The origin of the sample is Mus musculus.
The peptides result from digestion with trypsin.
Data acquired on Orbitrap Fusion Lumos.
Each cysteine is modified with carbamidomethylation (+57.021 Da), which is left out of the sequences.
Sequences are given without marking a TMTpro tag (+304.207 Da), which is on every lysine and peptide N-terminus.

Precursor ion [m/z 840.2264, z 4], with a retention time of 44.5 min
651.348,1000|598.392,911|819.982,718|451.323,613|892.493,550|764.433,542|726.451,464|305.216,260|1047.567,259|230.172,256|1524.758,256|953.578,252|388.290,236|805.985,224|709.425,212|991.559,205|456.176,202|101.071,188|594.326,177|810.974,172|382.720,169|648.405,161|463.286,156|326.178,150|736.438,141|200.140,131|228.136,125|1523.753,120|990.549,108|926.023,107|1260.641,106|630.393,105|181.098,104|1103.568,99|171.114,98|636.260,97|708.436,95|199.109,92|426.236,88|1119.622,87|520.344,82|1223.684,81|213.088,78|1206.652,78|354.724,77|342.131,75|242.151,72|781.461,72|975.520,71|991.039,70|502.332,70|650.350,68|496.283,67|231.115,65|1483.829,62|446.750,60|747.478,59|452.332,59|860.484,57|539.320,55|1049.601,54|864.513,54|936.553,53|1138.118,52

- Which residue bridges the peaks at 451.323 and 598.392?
  The observed gap, 147.069, agrees with the residue mass of phenylalanine (F), 147.068.

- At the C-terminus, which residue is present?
  Lysine (K).

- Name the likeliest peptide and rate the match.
  GTMGLQVGASKPDENPTINLQFK
Confidence in the match: 99%

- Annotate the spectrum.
  101.07 (imm Q), 171.11 (GL internal), 181.10 (PT-H2O internal), 199.11 (PT internal), 200.14 (QV-CO internal), 213.09 (PD internal), 228.14 (QV internal), 242.15 (LQ internal), 305.22 (tag ion), 342.13 (PDE internal), 426.24 (NPTI internal), 451.32 (y1), 456.18 (PDEN internal), 463.29 (b2), 502.33 (SK-H2O internal), 520.34 (SK internal), 539.32 (PTINL internal), 594.33 (b3), 598.39 (y2), 648.41 (GASK internal), 651.35 (b4), 708.44 (y3-H2O), 709.43 (y3-NH3), 726.45 (y3), 736.44 (a5), 764.43 (b5), 810.97 (b11-H2O++), 819.98 (b11++), 892.49 (b6), 926.02 (b13++), 936.55 (y5-NH3), 953.58 (y5), 990.55 (b14++), 991.56 (b7), 1047.57 (b15++), 1119.62 (b9), 1206.65 (b10)

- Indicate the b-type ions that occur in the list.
  b2, b3, b4, b5, b6, b7, b9, b10, b11, b13, b14 and b15.